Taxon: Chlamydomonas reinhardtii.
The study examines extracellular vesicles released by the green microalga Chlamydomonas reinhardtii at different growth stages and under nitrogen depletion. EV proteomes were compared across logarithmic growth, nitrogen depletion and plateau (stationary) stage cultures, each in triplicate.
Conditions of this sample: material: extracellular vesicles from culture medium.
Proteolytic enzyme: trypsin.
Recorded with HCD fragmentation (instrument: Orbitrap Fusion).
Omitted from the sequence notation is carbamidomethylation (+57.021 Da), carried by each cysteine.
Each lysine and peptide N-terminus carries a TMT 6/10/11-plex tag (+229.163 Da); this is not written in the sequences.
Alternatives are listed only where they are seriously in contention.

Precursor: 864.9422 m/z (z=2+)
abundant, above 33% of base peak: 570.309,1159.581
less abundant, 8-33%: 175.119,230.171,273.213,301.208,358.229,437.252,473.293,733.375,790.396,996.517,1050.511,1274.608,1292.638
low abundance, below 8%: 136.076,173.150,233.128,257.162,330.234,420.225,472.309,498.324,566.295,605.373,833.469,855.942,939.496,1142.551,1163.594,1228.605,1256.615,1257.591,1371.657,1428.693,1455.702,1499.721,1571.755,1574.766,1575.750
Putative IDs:
1. AGPN(deam)YGPYIEYVR | almost certain
Chemical formula: C78[13C]4H118N17[15N]O23 | Precursor error: -1.3 ppm | Matched intensity: 89% | Bond coverage: 11 of 12 | Order taken from the database: P7-Y8
Fragment ions:
m/z 175.12: y(1)
m/z 437.25: y(3)
m/z 566.30: y(4)
m/z 939.50: y(7)
m/z 996.52: y(8)
m/z 1159.58: y(9)
m/z 1274.61: y(10)
m/z 1371.66: y(11)
m/z 1428.69: y(12)
m/z 301.21: b(1)
m/z 358.23: b(2)
m/z 570.31: b(4)
m/z 733.38: b(5)
m/z 790.40: b(6)
m/z 1050.51: b(8)
m/z 1163.59: b(9)
m/z 1292.64: b(10)
m/z 1455.70: b(11)
m/z 257.16: y(2)-NH3
m/z 420.23: y(3)-NH3
m/z 1142.55: y(9)-NH3
m/z 1257.59: y(10)-NH3
m/z 273.21: a(1)
m/z 330.23: a(2)
m/z 855.94: precursor-H2O++
m/z 136.08: immonium Y
m/z 230.17: tag ion